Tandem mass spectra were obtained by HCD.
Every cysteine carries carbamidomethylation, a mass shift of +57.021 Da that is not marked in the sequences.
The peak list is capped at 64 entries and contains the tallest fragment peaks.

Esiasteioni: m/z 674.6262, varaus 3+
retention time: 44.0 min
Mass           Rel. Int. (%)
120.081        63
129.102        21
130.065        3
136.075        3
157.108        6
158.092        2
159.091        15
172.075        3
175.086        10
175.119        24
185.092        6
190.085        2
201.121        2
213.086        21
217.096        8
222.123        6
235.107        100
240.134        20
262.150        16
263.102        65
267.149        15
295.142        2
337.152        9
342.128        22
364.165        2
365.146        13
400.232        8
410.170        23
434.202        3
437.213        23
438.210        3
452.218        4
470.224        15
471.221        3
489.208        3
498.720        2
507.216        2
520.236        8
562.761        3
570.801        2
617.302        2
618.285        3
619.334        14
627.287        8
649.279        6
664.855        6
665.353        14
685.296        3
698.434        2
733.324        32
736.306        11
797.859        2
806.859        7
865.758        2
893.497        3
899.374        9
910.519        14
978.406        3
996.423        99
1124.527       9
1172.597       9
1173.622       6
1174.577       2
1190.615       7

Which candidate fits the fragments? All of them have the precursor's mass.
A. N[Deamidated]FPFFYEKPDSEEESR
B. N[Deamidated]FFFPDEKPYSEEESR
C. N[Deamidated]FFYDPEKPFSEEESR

B
Matching the b and y ions to the spectrum gives 7 for A, 15 for B and 8 for C.

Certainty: 0.99
Assignments:
- imm F, 120.081
- imm Y, 136.075
- y1-H2O, 157.108
- y1-NH3, 158.092
- y1, 175.119
- internal PD-CO, 185.092
- internal PD, 213.086
- a2, 235.107
- y2, 262.150
- b2, 263.102
- internal FF-CO, 267.149
- internal FF, 295.142
- internal PDE, 342.128
- b3, 410.170
- internal PDEK, 470.224
- y8++, 498.720
- y4, 520.236
- y9++, 562.761
- y10-H2O++, 618.285
- y10++, 627.287
- y5, 649.279
- y12++, 733.324
- y6, 736.306
- y13-H2O++, 797.859
- y13++, 806.859
- y7, 899.374
- y8, 996.423
- y9, 1124.527